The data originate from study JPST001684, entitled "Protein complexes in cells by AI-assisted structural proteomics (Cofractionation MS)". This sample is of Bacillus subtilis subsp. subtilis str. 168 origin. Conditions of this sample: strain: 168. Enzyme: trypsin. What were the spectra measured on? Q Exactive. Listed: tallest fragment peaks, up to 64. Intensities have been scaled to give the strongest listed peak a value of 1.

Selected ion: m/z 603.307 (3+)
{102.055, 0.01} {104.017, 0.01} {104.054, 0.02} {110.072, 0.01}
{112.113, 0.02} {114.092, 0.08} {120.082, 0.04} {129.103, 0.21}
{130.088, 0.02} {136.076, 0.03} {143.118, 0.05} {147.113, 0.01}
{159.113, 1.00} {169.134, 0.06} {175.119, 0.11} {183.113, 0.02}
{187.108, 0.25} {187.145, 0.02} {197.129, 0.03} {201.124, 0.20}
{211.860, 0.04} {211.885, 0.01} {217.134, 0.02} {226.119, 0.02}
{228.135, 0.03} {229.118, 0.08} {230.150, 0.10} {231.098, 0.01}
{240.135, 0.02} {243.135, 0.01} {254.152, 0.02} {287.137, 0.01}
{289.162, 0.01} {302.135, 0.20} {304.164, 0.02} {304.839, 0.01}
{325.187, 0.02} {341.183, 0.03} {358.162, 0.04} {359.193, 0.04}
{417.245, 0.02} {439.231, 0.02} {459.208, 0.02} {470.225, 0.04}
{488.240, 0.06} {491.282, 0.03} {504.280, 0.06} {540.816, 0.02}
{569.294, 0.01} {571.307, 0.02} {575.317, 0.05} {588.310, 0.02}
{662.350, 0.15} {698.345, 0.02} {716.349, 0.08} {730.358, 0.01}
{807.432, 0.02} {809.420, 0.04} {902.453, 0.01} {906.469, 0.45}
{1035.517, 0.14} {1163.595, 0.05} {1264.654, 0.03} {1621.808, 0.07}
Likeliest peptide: SVDIETKEPFSASIER (confidence 99%)
Monoisotopic mass: 1806.9000 Da | Matched intensity: 74% | Backbone bonds with an ion: 13 of 15 | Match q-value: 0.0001 | Organism: Bacillus subtilis | Neutral mass: 1806.899 Da | Residues the ladder does not order: S1-V2, I4-E5
Assignments:
| m/z | ion |
|---|---|
| 175.119 | y1+ +R |
| 304.164 | y2+ +E |
| 417.245 | y3+ +I |
| 504.280 | y4+ +S |
| 575.317 | y5+ +A |
| 662.350 | y6+ +S |
| 809.420 | y7+ +F |
| 906.469 | y8+ +P |
| 1035.517 | y9+ +E |
| 1163.595 | y10+ +K |
| 1264.654 | y11+ +T |
| 1621.808 | y14+ +DIE |
| 187.108 | b2+ +SV |
| 302.135 | b3+ +D |
| 902.453 | b8+ |
| 287.137 | y2-NH3+ |
| 159.113 | a2+ |
| 183.113 | int. SI-H2O |
| 201.124 | int. SI |
| 229.118 | int. DI |
| 230.150 | int. TK |
| 231.098 | int. ET |
| 243.135 | int. IE |
| 341.183 | int. ETK-H2O |
| 358.162 | int. DIE |
| 359.193 | int. ETK |
| 459.208 | int. DIET |
| 102.055 | E immonium |
| 120.082 | F immonium |